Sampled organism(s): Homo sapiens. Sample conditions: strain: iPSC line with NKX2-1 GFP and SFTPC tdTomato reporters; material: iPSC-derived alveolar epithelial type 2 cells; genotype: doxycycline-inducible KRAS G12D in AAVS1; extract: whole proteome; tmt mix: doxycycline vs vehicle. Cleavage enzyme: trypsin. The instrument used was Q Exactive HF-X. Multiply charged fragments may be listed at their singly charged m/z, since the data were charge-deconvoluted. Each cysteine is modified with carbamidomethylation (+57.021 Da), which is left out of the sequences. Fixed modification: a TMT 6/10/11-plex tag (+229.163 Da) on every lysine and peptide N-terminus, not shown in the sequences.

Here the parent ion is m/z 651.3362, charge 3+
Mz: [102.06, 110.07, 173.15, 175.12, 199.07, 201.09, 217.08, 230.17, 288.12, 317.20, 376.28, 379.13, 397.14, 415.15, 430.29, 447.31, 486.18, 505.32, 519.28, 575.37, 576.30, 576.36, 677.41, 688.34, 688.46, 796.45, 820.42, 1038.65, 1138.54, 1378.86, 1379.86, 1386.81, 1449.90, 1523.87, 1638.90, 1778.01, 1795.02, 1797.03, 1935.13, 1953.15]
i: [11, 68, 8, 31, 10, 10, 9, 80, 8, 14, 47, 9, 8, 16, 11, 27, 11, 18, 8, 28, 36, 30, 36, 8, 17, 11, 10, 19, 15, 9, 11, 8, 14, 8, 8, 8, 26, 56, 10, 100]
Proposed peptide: MGTGPFSSSGHTAEK
Probability correct: 99%
Other candidates: n/a
Mods: only the fixed ones | Chemical formula: C78[13C]8H136N20[15N]2O27S | Calculated monoisotopic mass: 1950.9875 Da | Precursor mass error: -0.4 ppm | Cleavages seen: 8 of 14 | Organism: Homo sapiens | Observed mass: 1950.987 Da
Fragment annotation: 102.06 = Imm-E | 110.07 = Imm-H | 230.17 = whole tag | 376.28 = y1 | 505.32 = y2 | 519.28 = b3 | 576.30 = b4 | 576.36 = y3 | 677.41 = y4 | 796.45 = y5-H2O | 820.42 = b6 | 1138.54 = b10